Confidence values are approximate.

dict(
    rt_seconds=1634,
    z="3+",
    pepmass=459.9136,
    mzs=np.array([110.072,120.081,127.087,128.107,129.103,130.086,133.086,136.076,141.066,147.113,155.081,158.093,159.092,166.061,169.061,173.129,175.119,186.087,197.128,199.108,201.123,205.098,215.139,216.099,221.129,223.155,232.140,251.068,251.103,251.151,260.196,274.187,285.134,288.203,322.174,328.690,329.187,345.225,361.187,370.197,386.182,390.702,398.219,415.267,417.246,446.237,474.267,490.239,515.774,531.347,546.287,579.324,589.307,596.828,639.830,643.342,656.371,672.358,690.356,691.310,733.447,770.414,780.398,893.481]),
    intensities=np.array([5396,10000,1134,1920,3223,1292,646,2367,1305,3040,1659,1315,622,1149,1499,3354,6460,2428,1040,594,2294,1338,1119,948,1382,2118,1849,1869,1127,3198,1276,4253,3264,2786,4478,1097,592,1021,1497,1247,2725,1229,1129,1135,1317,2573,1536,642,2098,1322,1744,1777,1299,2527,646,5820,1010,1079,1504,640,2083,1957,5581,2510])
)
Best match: VTFHIHPEELR (prob. 99%)
Molecular formula: C63H96N18O17
Calculated monoisotopic mass: 1376.7201 Da
Precursor error: -0.8 ppm
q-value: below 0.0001
Source protein: Membrane protein (MXAN_4075, Q1D520)
Precursor neutral mass: 1376.719 Da
Residues whose order the peaks leave open: none
Fragment annotation: 110.072: imm(H); 120.081: imm(F); 158.093: y1-NH3; 173.129: a2; 175.119: y1; 201.123: b2; 223.155: HI-CO internal; 251.151: HI internal; 285.134: FH internal; 288.203: y2; 322.174: y5 2+; 386.182: TFH internal; 390.702: y6 2+; 398.219: FHI internal; 417.246: y3; 515.774: y8 2+; 546.287: y4; 589.307: y9 2+; 639.830: y10 2+; 643.342: y5; 780.398: y6; 893.481: y7

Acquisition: Species of origin: Myxococcus xanthus DK 1622. Sample conditions: strain: DK1622 derivative. The peptides come from proteins digested with trypsin. Acquisition was done on Q Exactive.